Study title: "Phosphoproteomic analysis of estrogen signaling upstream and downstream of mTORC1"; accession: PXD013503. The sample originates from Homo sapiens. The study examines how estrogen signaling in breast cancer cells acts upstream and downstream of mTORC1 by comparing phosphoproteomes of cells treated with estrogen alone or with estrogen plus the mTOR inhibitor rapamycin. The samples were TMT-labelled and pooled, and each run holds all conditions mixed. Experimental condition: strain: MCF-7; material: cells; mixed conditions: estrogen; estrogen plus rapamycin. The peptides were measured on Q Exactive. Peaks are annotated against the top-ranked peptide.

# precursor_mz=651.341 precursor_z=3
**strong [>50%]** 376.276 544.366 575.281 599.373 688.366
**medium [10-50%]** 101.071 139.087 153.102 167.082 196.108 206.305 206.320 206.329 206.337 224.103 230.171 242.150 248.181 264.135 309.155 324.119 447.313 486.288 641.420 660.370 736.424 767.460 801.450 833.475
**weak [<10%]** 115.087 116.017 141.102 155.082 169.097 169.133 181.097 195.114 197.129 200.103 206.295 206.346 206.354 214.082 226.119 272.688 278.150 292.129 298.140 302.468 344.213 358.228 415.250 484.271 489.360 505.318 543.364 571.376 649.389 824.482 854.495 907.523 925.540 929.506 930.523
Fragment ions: 376.276 -> y1, 447.313 -> y2, 544.366 -> y3, 272.688 -> y3++, 641.420 -> y4, 344.213 -> b1, 415.250 -> b2, 575.281 -> b3, 688.366 -> b4, 801.450 -> b5, 929.506 -> b6, 767.460 -> y6-H3PO4, 854.495 -> y7-H3PO4, 925.540 -> y8-H3PO4, 660.370 -> a4, 101.071 -> immonium Q, 230.171 -> tag ion, 930.523 -> b6 13C
Peptide candidates: {"(tmt)-NAC(cam)ILQASGS(ph)PPAK(tmt)": 0.90, "(tmt)-NAC(cam)ILQAS(ph)GSPPAK(tmt)": 0.10}
Elemental formula: C75[13C]8H141N20[15N]2O27PS
Calculated monoisotopic mass: 1951.0004 Da
Share of listed intensity explained: 45%
Bond coverage: 10 of 13
Protein match: B-cell lymphoma 6 protein (BCL6, P41182)
Location: 352-365
Order not shown by the fragments: A7-S10